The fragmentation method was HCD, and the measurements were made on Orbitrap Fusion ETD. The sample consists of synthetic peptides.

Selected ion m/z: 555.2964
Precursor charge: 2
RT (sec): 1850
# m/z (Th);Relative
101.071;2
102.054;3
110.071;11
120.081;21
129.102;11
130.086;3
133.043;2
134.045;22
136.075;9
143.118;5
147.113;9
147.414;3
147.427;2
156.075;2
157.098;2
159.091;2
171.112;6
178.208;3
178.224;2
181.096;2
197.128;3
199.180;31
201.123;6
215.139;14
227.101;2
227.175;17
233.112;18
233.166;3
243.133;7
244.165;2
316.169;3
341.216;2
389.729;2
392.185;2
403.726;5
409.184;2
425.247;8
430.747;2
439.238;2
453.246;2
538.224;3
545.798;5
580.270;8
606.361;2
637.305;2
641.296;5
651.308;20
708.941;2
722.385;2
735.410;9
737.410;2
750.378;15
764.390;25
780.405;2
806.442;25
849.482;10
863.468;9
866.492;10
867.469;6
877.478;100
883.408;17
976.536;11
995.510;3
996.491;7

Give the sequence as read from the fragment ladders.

The precursor's neutral mass is 1108.578 Da, given m/z 555.2964 and charge 2+.

The y series is read from the C-terminus and starts from water plus a proton (19.018):
y1 134.045: +115.027 = D
y2 233.112: +99.067 = V
y(n) 641.296: +408.184 = an unassigned stretch
y(n) 883.408: +242.112 = perhaps E + L/I, or N + Q (order unknown)
y(n) 996.491: +113.083 = L/I
Subtracting the last y ion from MH+: 113.09 = L/I

b series (read from the N-terminus; start 1.007, a proton):
b2 227.175: +226.168 = perhaps L/I + L/I
b(n) 606.361: +379.186 = an unassigned stretch
b(n) 735.410: +129.049 = E
b(n) 806.442: +71.032 = A
b(n) 877.478: +71.036 = A
b(n) 976.536: +99.058 = V
MH+ minus water minus the last b ion: 115.04 = D

From b 606.361, y 641.296 and the neutral mass: 137.06 = H

Partial sequence: LL<242.112>HEAAVD. L = Leu or Ile.

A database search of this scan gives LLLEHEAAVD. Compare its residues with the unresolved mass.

242.112 Da is LE, whose residues add up to 242.127.
Whole peptide: calculated 1108.576 Da, measured 1108.578.

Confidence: secure
Fragment matches: 134.045 y1; 233.112 y2; 641.296 y6; 883.408 y8; 996.491 y9; 227.175 b2; 606.361 b5; 735.410 b6; 806.442 b7; 403.726 b7^2; 877.478 b8; 439.238 b8^2; 976.536 b9; 199.180 a2; 849.482 a8; 143.118 int. AV-CO; 171.112 int. AV; 215.139 int. LE-CO; 243.133 int. LE; 409.184 int. HEAA; 102.054 imm(E); 110.071 imm(H)